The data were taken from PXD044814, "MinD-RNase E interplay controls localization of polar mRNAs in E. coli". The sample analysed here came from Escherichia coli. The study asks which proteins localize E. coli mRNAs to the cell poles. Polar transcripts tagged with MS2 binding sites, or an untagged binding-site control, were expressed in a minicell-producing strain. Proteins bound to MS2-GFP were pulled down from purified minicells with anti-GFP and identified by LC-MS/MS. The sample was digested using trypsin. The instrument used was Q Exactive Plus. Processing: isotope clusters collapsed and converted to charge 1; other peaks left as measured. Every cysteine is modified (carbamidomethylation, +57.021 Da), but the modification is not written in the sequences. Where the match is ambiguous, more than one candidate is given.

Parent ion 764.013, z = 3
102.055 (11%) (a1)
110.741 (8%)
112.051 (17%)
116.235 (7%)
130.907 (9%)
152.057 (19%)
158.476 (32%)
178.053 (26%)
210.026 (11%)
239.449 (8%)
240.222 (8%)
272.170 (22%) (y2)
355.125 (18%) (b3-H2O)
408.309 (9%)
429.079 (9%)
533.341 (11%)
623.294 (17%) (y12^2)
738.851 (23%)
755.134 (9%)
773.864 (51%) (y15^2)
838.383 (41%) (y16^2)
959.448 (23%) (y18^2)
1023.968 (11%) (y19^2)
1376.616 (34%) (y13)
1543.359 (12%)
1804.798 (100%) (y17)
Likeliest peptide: ENELEEAVMSDRDTGAAAEPR
How sure: fairly high
Next best: -
Formula: C91H148N28O39S; Monoisotopic mass: 2289.0179 Da; Cleavages seen: 8 of 20; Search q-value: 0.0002; Protein: Translation initiation factor IF-2 (infB, P0A706); Location: 370-390; Neutral mass: 2289.017 Da